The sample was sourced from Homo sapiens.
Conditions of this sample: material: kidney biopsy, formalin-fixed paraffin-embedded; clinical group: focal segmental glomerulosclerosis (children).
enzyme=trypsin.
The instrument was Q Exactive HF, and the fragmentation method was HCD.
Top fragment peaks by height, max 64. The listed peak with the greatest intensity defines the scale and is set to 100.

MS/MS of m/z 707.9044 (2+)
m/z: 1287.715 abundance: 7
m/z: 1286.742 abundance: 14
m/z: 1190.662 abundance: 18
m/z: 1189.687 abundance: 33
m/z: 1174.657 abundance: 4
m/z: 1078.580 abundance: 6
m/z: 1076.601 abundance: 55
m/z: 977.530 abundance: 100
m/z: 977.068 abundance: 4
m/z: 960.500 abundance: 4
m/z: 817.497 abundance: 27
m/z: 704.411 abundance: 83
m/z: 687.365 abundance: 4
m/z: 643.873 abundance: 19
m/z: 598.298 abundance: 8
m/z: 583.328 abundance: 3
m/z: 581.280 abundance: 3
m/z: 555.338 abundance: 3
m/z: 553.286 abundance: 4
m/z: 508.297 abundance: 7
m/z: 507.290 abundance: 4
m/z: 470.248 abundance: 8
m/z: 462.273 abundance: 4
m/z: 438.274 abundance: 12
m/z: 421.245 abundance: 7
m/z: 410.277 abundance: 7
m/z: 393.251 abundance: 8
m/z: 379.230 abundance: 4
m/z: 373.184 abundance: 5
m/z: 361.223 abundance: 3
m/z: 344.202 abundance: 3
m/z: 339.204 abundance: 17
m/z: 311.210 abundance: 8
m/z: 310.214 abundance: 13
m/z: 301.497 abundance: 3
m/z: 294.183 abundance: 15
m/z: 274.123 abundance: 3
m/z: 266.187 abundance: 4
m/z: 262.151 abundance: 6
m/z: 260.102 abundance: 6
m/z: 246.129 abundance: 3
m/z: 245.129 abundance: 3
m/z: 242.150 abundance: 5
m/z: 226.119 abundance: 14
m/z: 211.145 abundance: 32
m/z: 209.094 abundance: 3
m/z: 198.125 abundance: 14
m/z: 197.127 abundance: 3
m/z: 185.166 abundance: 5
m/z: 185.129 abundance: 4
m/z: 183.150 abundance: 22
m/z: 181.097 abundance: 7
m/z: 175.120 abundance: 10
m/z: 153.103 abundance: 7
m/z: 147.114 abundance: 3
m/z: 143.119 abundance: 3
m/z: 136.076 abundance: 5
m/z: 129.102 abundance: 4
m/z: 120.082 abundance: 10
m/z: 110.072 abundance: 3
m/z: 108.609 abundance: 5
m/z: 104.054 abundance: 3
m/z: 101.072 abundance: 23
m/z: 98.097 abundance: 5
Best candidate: [Carbamidomethyl]-APLVC[Carbamidomethyl]LPVFVSR (prob. 0.80)
Neutral mass: 1413.794 Da
Peak assignments:
mz,ion
175.120,y1
262.151,y2
361.223,y3
508.297,y4
704.411,y6
817.497,y7
977.530,y8
1076.601,y9
1189.687,y10
1286.742,y11
643.873,y11^2+
226.119,b2
339.204,b3
438.274,b4
598.298,b5
245.129,y2-NH3
344.202,y6-NH3^2+
960.500,y8-NH3
101.072,a1
198.125,a2
311.210,a3
410.277,a4
183.150,int(PL-CO)
211.145,int(PL)
246.129,int(C[Carbamidomethyl]L-CO)
274.123,int(C[Carbamidomethyl]L)
310.214,int(PLV)
470.248,int(PLVC[Carbamidomethyl])
583.328,int(PLVC[Carbamidomethyl]L)
120.082,immonium F